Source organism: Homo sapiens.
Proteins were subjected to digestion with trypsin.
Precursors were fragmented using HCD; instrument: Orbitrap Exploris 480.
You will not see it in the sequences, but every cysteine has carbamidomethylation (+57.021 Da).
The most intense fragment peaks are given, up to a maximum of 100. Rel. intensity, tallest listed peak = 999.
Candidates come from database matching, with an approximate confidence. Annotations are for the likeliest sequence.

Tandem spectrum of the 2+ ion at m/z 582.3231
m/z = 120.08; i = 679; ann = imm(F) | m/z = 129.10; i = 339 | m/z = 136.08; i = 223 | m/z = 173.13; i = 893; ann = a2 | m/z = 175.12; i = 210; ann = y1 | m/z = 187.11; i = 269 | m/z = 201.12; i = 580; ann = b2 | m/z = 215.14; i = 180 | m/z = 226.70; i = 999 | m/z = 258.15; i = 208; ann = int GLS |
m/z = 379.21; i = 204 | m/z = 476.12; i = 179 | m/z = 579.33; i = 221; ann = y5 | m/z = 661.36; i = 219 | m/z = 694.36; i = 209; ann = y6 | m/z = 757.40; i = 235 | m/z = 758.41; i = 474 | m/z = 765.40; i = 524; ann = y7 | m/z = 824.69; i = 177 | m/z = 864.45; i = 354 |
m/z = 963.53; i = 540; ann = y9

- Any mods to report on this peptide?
  None.

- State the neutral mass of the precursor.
  1162.632 Da, i.e. (m/z − 1.00728) × 2.

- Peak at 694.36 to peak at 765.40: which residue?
  The peaks are 71.04 apart, matching alanine (A) with residue mass 71.04.

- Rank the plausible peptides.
  1. TVVVADFGLSR, 99%

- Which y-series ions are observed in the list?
  y1, y5, y6, y7 and y9.

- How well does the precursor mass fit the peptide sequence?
  Calculated m/z 582.3246 implies an error of -2.6 ppm.